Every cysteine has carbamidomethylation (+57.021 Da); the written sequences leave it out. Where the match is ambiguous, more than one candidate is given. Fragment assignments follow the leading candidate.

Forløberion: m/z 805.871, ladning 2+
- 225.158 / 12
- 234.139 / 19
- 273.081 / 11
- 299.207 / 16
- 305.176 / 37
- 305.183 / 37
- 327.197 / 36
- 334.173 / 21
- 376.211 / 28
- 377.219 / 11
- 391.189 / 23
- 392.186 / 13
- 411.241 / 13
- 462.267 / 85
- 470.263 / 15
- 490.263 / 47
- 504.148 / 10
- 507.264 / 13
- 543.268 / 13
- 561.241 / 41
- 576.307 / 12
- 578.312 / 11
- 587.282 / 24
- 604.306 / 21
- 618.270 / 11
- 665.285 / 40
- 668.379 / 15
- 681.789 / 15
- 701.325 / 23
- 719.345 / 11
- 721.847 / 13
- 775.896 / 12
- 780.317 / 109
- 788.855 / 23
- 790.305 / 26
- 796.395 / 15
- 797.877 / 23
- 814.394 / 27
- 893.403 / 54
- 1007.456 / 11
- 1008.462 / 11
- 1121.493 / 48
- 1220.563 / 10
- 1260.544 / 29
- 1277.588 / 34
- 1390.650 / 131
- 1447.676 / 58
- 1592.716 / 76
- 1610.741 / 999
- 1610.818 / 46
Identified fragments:
- y3, 305.183
- b3, 334.173
- a5, 462.267
- b5, 490.263
- y10++, 561.241
- b6-NH3, 587.282
- b6, 604.306
- y6, 665.285
- b7-NH3, 701.325
- y7, 780.317
- b8-NH3, 814.394
- y8, 893.403
- y9, 1007.456
- y9 isotope, 1008.462
- y10, 1121.493
- y11, 1220.563
- y12-NH3, 1260.544
- y12, 1277.588
- y13, 1390.650
- y14, 1447.676
- prec, 1610.741
Shortlist: {"YGIGVNNIDCEAASK": "99%"}
Monoisotopic mass: 1609.7406 Da
Matched intensity: 76%
Bond coverage: 10 of 14
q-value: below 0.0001
Measured neutral mass: 1609.727 Da

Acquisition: The protease here was trypsin.